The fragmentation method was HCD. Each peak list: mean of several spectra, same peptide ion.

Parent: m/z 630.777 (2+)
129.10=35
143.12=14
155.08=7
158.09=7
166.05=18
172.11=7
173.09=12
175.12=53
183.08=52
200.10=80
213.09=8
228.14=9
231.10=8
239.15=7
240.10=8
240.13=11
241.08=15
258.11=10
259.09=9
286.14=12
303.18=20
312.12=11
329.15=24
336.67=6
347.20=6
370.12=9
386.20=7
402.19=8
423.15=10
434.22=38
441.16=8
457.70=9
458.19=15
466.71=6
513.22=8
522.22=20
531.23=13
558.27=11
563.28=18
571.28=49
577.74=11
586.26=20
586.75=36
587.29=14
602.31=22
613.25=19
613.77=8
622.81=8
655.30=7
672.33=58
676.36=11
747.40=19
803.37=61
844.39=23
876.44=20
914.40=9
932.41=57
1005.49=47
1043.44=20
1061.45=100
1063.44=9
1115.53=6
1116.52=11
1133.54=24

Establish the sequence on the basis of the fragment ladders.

For precursor m/z 630.777 and charge 2+: neutral mass 1259.539 Da.

Starting from water plus a proton (19.018), the y series reads from the C-terminus:
y1 175.12: +156.10 = R
y2 303.18: +128.06 = Q
y3 434.22: +131.04 = M
y4 571.28: +137.06 = H
y5 672.33: +101.05 = T
y6 803.37: +131.04 = M
y7 932.41: +129.04 = E
y8 1061.45: +129.04 = E
From the last y ion to the whole peptide (MH+): 199.10 = possibly A + Q (order not shown)

For the b series, read from the N-terminus and start from a proton (1.007):
b2 200.10: +199.09 = possibly A + Q (order not shown)
b3 329.15: +129.05 = E
b4 458.19: +129.04 = E

These steps get as far as <gap 199.09>EEMTHMQR, leaving the gaps open.

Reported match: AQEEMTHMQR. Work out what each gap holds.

Gap 199.09 -> AQ (199.096)
Its calculated mass is 1259.539 Da, and the precursor gives 1259.539.

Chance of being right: 0.99
Interpreted peaks: y1-17 158.09 | a2 172.11 | y1 175.12 | b2-17 183.08 | b2 200.10 | internal EE-28 231.10 | internal QE-18 240.10 | internal EE-18 241.08 | internal QE 258.11 | internal EE 259.09 | y2 303.18 | b3-17 312.12 | b3 329.15 | y5(2+) 336.67 | y6(2+) 402.19 | y3 434.22 | b4-17 441.16 | y7-18(2+) 457.70 | b4 458.19 | y7(2+) 466.71 | y8-18(2+) 522.22 | y8(2+) 531.23 | y4 571.28 | y9-17(2+) 586.75 | y5-17 655.30 | y5 672.33 | y6 803.37 | y7-18 914.40 | y7 932.41 | y8-18 1043.44 | y8 1061.45